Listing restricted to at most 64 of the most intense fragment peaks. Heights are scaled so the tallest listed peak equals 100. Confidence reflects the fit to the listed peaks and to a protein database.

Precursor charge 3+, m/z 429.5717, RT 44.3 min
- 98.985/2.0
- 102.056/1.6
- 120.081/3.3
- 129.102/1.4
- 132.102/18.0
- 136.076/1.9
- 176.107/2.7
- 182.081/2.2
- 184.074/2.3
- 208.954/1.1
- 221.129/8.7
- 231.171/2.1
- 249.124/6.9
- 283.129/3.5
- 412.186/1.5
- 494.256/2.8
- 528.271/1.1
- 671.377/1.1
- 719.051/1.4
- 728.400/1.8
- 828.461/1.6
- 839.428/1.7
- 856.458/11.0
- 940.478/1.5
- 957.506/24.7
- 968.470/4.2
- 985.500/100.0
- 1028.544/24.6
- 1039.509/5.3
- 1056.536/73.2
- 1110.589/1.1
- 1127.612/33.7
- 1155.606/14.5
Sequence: RVRMQGQEAVL
Assignment confidence: confident
Runners-up: -
PTMs: none; Monoisotopic mass: 1285.6925 Da; Intensity explained: 88%; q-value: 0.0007; Protein match: Splicing factor 3B subunit 3 (SF3B3, Q15393); Residues: 703-713; Species: Homo sapiens; Measured neutral mass: 1285.693 Da; Order not shown by the fragments: R1-Q5
Peak annotations:
- 102.056: E immonium
- 132.102: y(1)
- 231.171: y(2)
- 671.377: b(5)
- 728.400: b(6)
- 828.461: a(7)
- 839.428: b(7)-17
- 856.458: b(7)
- 957.506: a(8)
- 968.470: b(8)-17
- 985.500: b(8)
- 1028.544: a(9)
- 1039.509: b(9)-17
- 1056.536: b(9)
- 1127.612: a(10)
- 1155.606: b(10)

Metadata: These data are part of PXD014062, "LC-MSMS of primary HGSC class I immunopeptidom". Biological source: Homo sapiens. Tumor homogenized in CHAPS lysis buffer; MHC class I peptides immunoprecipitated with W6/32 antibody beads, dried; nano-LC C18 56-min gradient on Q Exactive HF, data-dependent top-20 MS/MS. Conditions of this sample: material: ovarian tumor tissue; clinical group: high-grade serous ovarian carcinoma; extract: MHC class I immunoprecipitated peptides (W6/32). Protease: none. Spectra were acquired on Q Exactive HF.